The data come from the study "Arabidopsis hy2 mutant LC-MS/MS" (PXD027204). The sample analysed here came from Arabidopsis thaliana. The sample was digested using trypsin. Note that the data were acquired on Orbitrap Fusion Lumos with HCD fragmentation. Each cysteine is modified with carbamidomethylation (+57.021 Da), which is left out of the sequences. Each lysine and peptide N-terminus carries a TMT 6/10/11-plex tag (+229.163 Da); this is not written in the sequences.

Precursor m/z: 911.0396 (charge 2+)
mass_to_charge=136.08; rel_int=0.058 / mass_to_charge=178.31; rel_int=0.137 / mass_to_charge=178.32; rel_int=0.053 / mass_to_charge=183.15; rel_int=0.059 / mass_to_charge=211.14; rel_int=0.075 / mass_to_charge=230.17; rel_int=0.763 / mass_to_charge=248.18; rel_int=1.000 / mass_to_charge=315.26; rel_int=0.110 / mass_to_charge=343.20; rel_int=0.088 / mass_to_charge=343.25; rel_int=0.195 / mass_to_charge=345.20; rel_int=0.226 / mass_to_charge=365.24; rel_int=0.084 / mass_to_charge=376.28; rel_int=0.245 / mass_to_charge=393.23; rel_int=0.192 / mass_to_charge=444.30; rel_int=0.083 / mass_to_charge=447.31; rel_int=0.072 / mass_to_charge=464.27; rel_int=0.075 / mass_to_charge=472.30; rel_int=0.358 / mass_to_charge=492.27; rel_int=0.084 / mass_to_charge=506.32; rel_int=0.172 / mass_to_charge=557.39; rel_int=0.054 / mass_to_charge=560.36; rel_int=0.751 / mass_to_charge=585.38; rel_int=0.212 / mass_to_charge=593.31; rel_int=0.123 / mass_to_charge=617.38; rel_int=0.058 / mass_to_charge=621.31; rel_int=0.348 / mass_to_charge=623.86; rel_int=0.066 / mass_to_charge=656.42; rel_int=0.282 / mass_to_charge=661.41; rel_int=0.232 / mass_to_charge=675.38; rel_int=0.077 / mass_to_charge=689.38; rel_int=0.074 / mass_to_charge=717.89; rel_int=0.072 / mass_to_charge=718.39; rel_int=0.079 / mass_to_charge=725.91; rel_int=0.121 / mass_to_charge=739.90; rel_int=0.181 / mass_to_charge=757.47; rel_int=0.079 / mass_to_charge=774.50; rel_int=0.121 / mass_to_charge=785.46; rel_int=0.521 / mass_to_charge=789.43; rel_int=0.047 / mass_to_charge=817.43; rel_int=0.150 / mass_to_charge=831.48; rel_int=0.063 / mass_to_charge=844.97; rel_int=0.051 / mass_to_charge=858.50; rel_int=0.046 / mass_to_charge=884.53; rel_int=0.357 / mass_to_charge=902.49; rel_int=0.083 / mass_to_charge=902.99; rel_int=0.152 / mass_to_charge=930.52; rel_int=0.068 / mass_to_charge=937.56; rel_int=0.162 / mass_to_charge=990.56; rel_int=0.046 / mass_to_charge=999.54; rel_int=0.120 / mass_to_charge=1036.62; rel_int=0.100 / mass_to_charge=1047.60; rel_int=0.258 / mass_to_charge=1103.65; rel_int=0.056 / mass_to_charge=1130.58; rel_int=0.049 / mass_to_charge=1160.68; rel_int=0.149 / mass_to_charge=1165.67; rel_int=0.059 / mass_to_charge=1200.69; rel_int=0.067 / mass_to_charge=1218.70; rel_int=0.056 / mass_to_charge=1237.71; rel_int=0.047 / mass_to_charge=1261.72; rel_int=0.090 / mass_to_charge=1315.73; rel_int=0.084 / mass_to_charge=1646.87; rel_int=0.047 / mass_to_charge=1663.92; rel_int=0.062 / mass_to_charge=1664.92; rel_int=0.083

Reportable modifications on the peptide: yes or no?
No, none.

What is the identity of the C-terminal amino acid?
Lysine, K.

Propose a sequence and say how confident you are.
LELAEVYLTPSK
Confidence: 99%

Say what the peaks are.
{"136.08": "imm. Y", "230.17": "tag ion", "315.26": "a1", "343.25": "b1", "376.28": "y1", "444.30": "a2", "472.30": "b2", "557.39": "a3", "560.36": "y3", "585.38": "b3", "656.42": "b4", "661.41": "y4", "757.47": "y5-NH3", "774.50": "y5", "785.46": "b5", "884.53": "b6", "937.56": "y6", "1036.62": "y7", "1047.60": "b7", "1160.68": "b8", "1165.67": "y8", "1218.70": "y9-H2O", "1261.72": "b9"}

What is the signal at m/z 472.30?
m/z 472.30: b2, the first 2 residues (LE), charge 1+.

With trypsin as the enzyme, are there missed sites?
The peptide contains none.

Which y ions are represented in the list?
y1, y3, y4, y5, y6, y7 and y8.

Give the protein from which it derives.
Proteasome subunit alpha type-4-A (PAC1, O81148), residues 210 to 221.